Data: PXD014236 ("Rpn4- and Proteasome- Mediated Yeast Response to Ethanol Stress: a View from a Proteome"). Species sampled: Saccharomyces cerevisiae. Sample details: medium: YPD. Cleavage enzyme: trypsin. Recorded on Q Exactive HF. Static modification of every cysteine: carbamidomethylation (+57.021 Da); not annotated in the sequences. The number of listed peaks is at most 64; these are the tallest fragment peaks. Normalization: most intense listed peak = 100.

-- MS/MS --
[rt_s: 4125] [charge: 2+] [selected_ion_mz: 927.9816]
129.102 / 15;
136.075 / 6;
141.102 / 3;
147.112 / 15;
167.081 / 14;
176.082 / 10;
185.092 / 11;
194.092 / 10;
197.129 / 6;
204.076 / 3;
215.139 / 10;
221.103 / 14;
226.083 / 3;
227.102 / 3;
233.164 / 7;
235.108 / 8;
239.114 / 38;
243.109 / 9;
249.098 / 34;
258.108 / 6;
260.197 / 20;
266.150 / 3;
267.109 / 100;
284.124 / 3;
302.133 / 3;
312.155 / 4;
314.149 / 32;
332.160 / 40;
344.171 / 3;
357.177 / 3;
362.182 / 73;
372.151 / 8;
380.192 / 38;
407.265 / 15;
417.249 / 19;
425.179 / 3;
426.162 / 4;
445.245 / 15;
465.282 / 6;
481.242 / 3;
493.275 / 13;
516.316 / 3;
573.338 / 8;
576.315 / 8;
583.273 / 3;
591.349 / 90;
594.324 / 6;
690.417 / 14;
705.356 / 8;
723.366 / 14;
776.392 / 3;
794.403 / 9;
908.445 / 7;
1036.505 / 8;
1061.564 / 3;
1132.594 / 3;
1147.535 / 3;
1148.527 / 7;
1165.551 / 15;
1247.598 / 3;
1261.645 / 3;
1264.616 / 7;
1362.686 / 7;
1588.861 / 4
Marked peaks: y1 = 147.112, y2 = 260.197, y3 = 407.265, y5 = 591.349, y6 = 690.417, y9 = 1061.564, y10 = 1132.594, y11 = 1261.645, y12 = 1362.686, y14 = 1588.861, b2 = 267.109, b3 = 380.192, b4 = 493.275, b5 = 594.324, b6 = 723.366, b7 = 794.403, b8 = 908.445, b9 = 1036.505, b10 = 1165.551, b10^2 = 583.273, b11 = 1264.616, y1-H2O = 129.102, y5-H2O = 573.338, b2-H2O = 249.098, b3-H2O = 362.182, b5-H2O = 576.315, b6-H2O = 705.356, b7-H2O = 776.392, b10-H2O = 1147.535, b10-NH3 = 1148.527, b11-NH3 = 1247.598, a2 = 239.114, a4 = 465.282, internal PS-H2O = 167.081, internal PS = 185.092, internal VP = 197.129, internal LT = 215.139, internal SF = 235.108, internal NQ = 243.109, internal QE = 258.108, internal TEA-H2O = 284.124, internal TEA = 302.133, internal PSF-H2O = 314.149, internal PSF = 332.160, internal QEV = 357.177, internal NQE = 372.151, internal PSFL = 445.245
Match: HEILTEANQEVPSFLK, probability 99%
PTMs: none | Elemental formula: C83H131N21O27 | Backbone bonds with an ion: 13 of 15 | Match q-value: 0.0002 | Protein: ATP-dependent RNA helicase DED1 (DED1, P06634) | Position in protein: 515-530 | Organism: Saccharomyces cerevisiae | Measured neutral mass: 1853.949 Da | Termini: one end was not made by the enzyme | Residues whose order the peaks leave open: H1-E2, P12-S13